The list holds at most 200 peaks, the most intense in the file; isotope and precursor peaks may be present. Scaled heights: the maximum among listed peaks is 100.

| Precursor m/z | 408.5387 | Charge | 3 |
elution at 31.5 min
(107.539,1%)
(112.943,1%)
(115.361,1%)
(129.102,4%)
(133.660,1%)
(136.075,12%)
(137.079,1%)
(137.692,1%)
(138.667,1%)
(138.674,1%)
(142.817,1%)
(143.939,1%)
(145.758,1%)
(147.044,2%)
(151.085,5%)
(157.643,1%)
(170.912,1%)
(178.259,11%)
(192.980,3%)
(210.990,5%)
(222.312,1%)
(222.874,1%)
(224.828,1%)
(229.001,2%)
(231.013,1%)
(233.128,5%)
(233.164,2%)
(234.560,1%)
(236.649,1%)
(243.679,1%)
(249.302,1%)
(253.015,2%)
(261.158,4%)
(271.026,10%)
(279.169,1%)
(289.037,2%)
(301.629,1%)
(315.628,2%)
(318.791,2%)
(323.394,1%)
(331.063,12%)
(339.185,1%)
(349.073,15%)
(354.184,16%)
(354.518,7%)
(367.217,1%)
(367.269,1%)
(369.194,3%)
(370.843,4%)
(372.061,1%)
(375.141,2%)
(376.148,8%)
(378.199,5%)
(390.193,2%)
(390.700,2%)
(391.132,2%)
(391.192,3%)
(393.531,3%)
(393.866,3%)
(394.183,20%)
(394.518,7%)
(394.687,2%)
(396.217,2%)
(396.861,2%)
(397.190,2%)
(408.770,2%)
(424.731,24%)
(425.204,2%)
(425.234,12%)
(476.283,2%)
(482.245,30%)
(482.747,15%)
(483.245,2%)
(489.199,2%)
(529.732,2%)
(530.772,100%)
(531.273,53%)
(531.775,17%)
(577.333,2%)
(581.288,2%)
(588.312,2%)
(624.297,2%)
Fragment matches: 476.283: y4, 577.333: y5 +T, 367.217: y6²⁺ +R, 424.731: y7²⁺ +D, 482.245: y8²⁺ +D, 530.772: y9²⁺ +P, 354.184: y9³⁺, 376.148: b3 +YPD, 315.628: b5-NH3²⁺, 233.128: a2, 136.075: immonium Y, 137.079: immonium Y iso1, 354.518: y9³⁺ iso1, 425.234: y7²⁺ iso1, 482.747: y8²⁺ iso1, 483.245: y8²⁺ iso2, 531.273: y9²⁺ iso1, 531.775: y9²⁺ iso2
ID: YPDDRTSRTL
Confidence: 0.99
Theoretical neutral mass: 1222.5942 Da
Explained intensity: 63%
Backbone bonds with an ion: 6 of 9
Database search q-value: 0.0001
Residues whose order the peaks leave open: S7-L10

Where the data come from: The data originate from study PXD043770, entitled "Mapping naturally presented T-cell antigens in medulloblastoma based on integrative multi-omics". Organism of origin: Homo sapiens. Sample details: material: brain tumor tissue; clinical group: medulloblastoma; extract: HLA class I immunoprecipitation (W6/32). Was there a digestion step? No, the peptides were measured without protease treatment. Recorded with CID fragmentation (instrument: Orbitrap Fusion Lumos).